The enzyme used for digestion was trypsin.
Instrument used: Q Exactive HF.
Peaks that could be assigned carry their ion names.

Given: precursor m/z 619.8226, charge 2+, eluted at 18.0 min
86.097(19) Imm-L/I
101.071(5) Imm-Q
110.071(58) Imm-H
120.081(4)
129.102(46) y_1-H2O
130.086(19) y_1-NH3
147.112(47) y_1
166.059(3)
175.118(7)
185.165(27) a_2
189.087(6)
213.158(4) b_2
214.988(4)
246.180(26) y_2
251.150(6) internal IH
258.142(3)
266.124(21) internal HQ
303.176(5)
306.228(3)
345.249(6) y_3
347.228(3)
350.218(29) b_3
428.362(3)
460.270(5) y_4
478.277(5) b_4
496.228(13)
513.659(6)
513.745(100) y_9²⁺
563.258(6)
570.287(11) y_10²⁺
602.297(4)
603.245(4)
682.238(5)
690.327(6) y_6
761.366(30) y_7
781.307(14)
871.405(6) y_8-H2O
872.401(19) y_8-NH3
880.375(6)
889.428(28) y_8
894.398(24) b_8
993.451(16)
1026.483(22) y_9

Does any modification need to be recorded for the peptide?
Modifications to report: none.

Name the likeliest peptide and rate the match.
VIHQADDDVVK, probability 0.99

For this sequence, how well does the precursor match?
The calculated m/z equals 619.8224; accordingly, the error equals +0.3 ppm.

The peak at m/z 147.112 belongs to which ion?
m/z 147.112, ion y_1, the last residue (K), charge 1+.

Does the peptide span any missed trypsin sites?
No.